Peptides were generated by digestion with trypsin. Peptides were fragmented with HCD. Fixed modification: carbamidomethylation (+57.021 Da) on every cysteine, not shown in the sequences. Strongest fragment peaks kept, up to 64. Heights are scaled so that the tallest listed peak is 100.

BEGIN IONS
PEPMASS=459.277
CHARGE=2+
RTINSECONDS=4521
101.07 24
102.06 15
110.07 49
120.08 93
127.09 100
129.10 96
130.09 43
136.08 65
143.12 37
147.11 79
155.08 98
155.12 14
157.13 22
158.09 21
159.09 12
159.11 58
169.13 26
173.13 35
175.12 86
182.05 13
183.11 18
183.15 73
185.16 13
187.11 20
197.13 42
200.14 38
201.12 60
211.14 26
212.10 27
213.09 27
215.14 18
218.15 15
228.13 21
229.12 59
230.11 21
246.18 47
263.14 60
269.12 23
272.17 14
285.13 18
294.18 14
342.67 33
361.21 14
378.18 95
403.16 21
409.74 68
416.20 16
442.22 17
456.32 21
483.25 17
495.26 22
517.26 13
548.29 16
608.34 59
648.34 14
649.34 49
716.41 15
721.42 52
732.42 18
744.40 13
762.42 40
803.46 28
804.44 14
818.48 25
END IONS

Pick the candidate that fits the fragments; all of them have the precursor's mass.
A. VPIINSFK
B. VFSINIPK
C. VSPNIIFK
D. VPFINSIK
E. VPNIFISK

Candidate A, VPIINSFK. b and y ion matches: 8 for A, 3 for B, 5 for C, 5 for D and 5 for E.

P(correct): 99%
Fragment annotation: [(120.08, "imm(F)"), (129.10, "y1-H2O"), (130.09, "y1-NH3"), (147.11, "y1"), (169.13, "a2"), (197.13, "b2"), (294.18, "y2"), (409.74, "y7^2+"), (495.26, "y4"), (608.34, "y5"), (721.42, "y6"), (818.48, "y7")]